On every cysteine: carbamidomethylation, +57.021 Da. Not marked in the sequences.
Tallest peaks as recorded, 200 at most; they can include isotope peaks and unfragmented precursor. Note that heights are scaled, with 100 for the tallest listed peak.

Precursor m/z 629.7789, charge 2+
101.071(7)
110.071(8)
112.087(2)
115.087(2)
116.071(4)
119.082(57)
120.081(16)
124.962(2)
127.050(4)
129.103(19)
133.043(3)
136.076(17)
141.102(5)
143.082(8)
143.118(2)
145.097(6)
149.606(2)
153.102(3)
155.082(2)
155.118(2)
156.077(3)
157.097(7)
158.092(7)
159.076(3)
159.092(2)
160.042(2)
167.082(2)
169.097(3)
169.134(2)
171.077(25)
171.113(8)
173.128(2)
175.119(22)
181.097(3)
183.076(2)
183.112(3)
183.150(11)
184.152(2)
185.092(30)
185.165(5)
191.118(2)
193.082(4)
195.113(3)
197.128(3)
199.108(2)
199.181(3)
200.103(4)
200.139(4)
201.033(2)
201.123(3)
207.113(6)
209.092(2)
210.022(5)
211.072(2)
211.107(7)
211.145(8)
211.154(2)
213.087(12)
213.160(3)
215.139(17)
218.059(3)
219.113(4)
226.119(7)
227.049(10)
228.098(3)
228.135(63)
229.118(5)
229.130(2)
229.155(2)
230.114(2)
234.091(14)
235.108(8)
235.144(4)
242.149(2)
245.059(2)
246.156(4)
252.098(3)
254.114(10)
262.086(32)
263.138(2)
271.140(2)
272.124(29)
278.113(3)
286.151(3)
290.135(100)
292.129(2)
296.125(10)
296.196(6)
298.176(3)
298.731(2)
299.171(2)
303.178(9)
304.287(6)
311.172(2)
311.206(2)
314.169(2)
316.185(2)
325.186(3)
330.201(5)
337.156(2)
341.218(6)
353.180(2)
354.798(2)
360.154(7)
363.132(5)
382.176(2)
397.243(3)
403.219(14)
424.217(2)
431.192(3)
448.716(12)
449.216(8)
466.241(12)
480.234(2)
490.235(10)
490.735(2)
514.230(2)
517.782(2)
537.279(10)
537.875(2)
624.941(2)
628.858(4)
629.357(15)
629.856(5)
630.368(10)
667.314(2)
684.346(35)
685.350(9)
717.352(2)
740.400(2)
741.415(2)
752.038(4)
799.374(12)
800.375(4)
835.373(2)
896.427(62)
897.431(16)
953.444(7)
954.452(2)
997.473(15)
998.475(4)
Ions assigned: 112.087 = imm(R-NH3), 120.081 = imm(F), 133.043 = imm(C(cam)), 136.076 = imm(Y), 158.092 = y1-NH3, 175.119 = y1, 229.130 = y2-NH3, 234.091 = a2, 246.156 = y2, 262.086 = b2, 286.151 = y3-NH3, 292.129 = internal-AYG, 303.178 = y3, 360.154 = internal-PDF, 363.132 = b3, 382.176 = internal-FAY, 431.192 = internal-PDFA, 448.716 = y8^2+, 449.216 = y8^2+ isotope, 466.241 = y4, 490.235 = y9-H2O^2+, 490.735 = y9-H2O^2+ isotope, 537.279 = y5, 667.314 = y6-NH3, 684.346 = y6, 685.350 = y6 isotope, 799.374 = y7, 800.375 = y7 isotope, 896.427 = y8, 897.431 = y8 isotope, 997.473 = y9, 998.475 = y9 isotope
Proposed peptide: TCTPDFAYGAR
P(correct): 99%
Theoretical neutral mass: 1257.5448 Da
Backbone bonds with an ion: 9 of 10
Species: Macrostomum lignano
Measured neutral mass: 1257.543 Da
Termini: one end was not made by the enzyme
Residues the ladder does not order: T1-C2

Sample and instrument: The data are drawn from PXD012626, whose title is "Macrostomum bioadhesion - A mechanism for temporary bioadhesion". In terms of species, the sample is from Macrostomum lignano. Sample conditions: strain: DV1. The protein sample was treated with trypsin for digestion. Note that the data were acquired on Q Exactive with HCD fragmentation.